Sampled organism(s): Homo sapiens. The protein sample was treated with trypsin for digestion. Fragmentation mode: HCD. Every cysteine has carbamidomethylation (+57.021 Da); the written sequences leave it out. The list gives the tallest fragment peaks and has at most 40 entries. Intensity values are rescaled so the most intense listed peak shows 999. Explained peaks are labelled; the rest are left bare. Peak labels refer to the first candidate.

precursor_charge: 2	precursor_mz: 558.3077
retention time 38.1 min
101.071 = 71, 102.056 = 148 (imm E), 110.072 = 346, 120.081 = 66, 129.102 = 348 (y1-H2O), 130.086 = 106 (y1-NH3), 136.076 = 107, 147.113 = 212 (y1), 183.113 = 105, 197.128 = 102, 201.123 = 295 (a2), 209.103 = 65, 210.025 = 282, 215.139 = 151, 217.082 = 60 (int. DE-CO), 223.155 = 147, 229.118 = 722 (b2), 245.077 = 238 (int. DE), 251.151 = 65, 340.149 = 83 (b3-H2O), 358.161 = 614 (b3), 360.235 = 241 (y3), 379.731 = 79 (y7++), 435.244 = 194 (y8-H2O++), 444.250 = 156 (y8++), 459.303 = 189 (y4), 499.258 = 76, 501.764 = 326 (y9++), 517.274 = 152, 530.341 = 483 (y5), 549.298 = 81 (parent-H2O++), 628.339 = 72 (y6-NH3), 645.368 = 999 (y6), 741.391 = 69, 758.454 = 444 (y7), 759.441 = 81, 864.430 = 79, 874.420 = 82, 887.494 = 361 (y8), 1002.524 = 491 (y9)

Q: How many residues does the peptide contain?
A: It contains 10 residues.

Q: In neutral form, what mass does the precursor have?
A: It is 1114.601 Da, since (m/z − 1.00728) × 2 gives that value.

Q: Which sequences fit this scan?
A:
  IDEIDAVGRK - near certain, 99%

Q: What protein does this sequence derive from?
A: Mitochondrial inner membrane m-AAA protease component AFG3L2 (AFG3L2, Q9Y4W6), residues 406 to 415.